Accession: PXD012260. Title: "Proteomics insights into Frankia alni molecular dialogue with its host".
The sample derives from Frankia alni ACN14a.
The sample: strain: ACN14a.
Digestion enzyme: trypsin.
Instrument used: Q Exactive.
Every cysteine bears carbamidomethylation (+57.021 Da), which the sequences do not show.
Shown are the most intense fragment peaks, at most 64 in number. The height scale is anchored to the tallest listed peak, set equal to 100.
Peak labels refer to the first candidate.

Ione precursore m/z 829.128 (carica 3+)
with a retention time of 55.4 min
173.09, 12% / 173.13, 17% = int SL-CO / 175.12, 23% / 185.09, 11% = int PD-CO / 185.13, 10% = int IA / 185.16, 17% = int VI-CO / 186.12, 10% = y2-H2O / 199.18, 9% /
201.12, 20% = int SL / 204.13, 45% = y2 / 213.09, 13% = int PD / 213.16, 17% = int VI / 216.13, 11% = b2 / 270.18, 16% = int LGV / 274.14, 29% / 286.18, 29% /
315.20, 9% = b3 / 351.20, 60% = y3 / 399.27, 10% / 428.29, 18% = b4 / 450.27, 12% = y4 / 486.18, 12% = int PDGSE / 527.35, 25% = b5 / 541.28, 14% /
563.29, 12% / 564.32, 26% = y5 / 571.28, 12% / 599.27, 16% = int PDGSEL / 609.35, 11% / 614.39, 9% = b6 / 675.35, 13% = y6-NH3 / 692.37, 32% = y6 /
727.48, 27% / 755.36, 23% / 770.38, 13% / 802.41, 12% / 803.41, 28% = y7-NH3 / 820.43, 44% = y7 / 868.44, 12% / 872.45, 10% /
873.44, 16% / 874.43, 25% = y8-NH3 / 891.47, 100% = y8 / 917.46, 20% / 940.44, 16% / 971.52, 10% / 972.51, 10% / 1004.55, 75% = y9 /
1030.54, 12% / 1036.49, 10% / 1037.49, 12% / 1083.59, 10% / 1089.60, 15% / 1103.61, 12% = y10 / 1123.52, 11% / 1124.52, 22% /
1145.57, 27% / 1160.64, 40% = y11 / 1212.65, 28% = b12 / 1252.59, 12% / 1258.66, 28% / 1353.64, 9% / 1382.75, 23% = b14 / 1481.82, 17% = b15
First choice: SKVIVSLPDGSELGVIAQQNVFGK (near certain)
Mods: none | Elemental formula: C111H185N29O35 | Calculated mass: 2484.3588 Da | Bond coverage: 16 of 23 | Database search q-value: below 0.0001 | From protein: DUF2510 domain-containing protein (FRAAL4219, Q0RI11) | Location: 191-214 | Measured neutral mass: 2484.362 Da | Order taken from the database: S1-K2, L7-E12, G23-K24